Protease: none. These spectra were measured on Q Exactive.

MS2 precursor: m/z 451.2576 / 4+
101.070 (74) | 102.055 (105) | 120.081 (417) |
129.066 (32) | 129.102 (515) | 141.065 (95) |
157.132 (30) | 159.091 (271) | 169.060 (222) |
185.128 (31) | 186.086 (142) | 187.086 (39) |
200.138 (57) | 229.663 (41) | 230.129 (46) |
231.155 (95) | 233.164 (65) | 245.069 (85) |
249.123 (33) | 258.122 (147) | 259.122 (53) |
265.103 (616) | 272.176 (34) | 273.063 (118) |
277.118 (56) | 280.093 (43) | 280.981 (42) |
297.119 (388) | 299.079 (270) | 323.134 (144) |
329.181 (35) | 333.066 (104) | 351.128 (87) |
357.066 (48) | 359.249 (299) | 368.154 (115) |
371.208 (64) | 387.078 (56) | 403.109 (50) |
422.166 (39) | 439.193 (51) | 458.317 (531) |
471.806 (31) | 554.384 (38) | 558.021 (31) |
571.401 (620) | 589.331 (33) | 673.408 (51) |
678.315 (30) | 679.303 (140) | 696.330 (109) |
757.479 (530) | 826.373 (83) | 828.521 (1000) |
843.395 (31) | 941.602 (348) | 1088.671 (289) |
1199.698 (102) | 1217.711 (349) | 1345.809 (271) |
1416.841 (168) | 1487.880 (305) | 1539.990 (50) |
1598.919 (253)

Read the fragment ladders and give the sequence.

The precursor at m/z 451.2576 with charge 4+ has a neutral mass of 1801.001 Da.

y series, C-terminal end first, starting from the mass of water plus a proton (19.018):
y2 231.155: +212.137 = a gap, perhaps L/I + V
y3 359.249: +128.094 = K
y4 458.317: +99.068 = V
y5 571.401: +113.084 = L/I
y6 757.479: +186.078 = W
y7 828.521: +71.042 = A
y8 941.602: +113.081 = L/I
y9 1088.671: +147.069 = F
y10 1217.711: +129.040 = E
y11 1345.809: +128.098 = K
y12 1416.841: +71.032 = A
y13 1487.880: +71.039 = A
Delta (MH+ - last y): 314.13 = a gap, perhaps Q + W

The steps fix [314.13]AAKEFLAWLVK[212.137], where a mass stands for residues that they leave open. Leu and Ile weigh the same, so both are written L.

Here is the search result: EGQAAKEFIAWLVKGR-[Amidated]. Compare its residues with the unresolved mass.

The gap of 314.13 is EGQ, calculated 314.123.
The gap of 212.137 is GR-[Amidated], calculated 212.139.
The whole peptide comes to 1801.000 Da, against 1801.001 measured.

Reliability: 99%
Explained peaks: 828.521 (y7); 571.401 (y5); 458.317 (y4); 757.479 (y6); 120.081 (imm F); 297.119 (b3-18); 1217.711 (y10); 941.602 (y8); 1487.880 (y13); 359.249 (y3); 1088.671 (y9); 1345.809 (y11); 159.091 (imm W); 1598.919 (y14-17); 169.060 (b2-18); 1416.841 (y12); 258.122 (internal AW); 186.086 (internal GQ); 368.154 (b4-18); 696.330 (b7-18); 102.055 (a1); 1199.698 (y10-18); 231.155 (y2); 101.070 (imm Q); 371.208 (internal IAW); 200.138 (internal AK); 277.118 (internal EF); 439.193 (b5-18); 673.408 (y11^2); 230.129 (internal AW-28); 229.663 (y4^2); 329.181 (internal AKE); 249.123 (internal EF-28); 843.395 (b8-18); 185.128 (internal IA); 157.132 (internal IA-28)